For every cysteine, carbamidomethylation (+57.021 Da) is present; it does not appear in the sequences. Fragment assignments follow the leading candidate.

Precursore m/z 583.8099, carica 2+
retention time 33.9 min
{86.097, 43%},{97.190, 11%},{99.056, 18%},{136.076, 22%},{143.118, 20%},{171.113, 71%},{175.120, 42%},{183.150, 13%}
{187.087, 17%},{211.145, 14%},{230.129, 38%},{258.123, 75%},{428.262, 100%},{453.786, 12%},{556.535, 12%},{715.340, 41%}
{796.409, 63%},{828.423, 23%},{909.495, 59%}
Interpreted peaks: 175.120 -> y1+; 428.262 -> y4+; 715.340 -> y7+; 828.423 -> y8+; 171.113 -> b2+; 143.118 -> a2+; 183.150 -> int. PL-CO; 211.145 -> int. PL; 86.097 -> immonium L/I
First choice: AVAPLGDDPGVR
Conf.: 0.90
Modifications: none
Calculated monoisotopic mass: 1165.6091 Da
Precursor error: -3.3 ppm
Bonds covered: 5 of 11
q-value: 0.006
Observed mass: 1165.605 Da

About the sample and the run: The biological material was derived from Microbacterium sp. Experimental condition: strain: HG3. Proteins were proteolysed with trypsin. Instrument: Q Exactive HF.